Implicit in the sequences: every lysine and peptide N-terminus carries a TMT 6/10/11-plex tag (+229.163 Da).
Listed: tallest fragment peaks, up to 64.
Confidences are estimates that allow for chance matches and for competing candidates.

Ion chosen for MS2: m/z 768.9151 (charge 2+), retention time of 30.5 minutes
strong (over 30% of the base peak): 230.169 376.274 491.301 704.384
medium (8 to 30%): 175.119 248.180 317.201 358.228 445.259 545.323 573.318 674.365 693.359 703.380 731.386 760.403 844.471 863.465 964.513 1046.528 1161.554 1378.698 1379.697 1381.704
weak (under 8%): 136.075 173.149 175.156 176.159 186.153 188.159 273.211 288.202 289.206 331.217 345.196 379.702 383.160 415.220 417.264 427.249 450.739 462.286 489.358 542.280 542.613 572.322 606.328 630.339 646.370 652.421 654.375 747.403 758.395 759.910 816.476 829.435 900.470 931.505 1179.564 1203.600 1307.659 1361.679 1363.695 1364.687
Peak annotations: 376.274 (y(1) +K); 491.301 (y(2) +D); 606.328 (y(3) +D); 693.359 (y(4) +S); 863.465 (y(6) +GL); 964.513 (y(7) +T); 317.201 (b(1) +S); 445.259 (b(2) +Q); 573.318 (b(3) +Q); 674.365 (b(4) +T); 731.386 (b(5) +G); 844.471 (b(6) +L); 931.505 (b(7) +S); 1046.528 (b(8) +D); 1161.554 (b(9) +D); 1203.600 (y(9)-NH3); 427.249 (b(2)-H2O); 289.206 (a(1)); 417.264 (a(2)); 545.323 (a(3)); 646.370 (a(4)); 816.476 (a(6)); 759.910 (parent-H2O²⁺); 760.403 (parent-NH3²⁺); 230.169 (cleaved tag)
Suggested sequence: SQQTGLSDDK
Probability correct: 99%
Other contenders: none found
PTMs: only the fixed ones
Calculated monoisotopic mass: 1535.8197 Da
Error: -2.6 ppm
Backbone bonds with an ion: 9 of 9
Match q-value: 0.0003
Order not shown by the fragments: none

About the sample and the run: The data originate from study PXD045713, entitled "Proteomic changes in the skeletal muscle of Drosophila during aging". In terms of species, the sample is from Drosophila melanogaster. Conditions of this sample: run type: fraction series; strain: w1118; material: thorax (skeletal muscle), male; mixed conditions: age 1 week and 8 weeks; fraction: 4. Cleavage enzyme: trypsin. The instrument was Orbitrap Fusion, and the fragmentation method was HCD.